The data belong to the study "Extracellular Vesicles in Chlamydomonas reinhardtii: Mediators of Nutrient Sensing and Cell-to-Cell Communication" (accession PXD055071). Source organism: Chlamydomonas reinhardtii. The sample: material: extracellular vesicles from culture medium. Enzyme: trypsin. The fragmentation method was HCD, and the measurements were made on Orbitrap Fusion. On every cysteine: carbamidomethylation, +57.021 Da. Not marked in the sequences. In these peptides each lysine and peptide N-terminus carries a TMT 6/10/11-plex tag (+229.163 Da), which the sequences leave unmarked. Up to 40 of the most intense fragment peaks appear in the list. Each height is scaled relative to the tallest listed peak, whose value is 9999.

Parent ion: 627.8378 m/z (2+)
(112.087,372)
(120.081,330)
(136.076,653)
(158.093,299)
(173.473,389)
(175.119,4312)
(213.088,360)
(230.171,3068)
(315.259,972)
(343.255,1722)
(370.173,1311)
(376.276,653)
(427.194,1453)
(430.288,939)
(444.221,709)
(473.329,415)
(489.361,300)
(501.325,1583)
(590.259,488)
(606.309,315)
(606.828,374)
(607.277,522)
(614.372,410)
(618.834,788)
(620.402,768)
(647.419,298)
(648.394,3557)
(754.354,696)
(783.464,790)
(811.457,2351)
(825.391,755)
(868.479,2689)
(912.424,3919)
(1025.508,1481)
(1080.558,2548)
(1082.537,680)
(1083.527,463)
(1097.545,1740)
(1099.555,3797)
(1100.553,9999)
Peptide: LSAFYGPDR (near certain)
Mods: only the fixed ones
Calculated monoisotopic mass: 1253.6607 Da
Matched intensity: 64%
Bonds covered: 7 of 8
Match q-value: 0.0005
Species: Chlamydomonas reinhardtii
Residues whose order the peaks leave open: P7-D8
Marked peaks: 112.087 = Imm-R-NH3, 120.081 = Imm-F, 136.076 = Imm-Y, 158.093 = y1-NH3, 175.119 = y1, 213.088 = internal PD, 230.171 = cleaved tag, 315.259 = a1, 343.255 = b1, 370.173 = y3-NH3, 427.194 = y4-NH3, 430.288 = b2, 444.221 = y4, 473.329 = a3, 501.325 = b3, 590.259 = y5-NH3, 618.834 = precursor-H2O 2+, 620.402 = a4, 648.394 = b4, 754.354 = y6, 783.464 = a5, 811.457 = b5, 825.391 = y7, 868.479 = b6, 912.424 = y8, 1080.558 = b8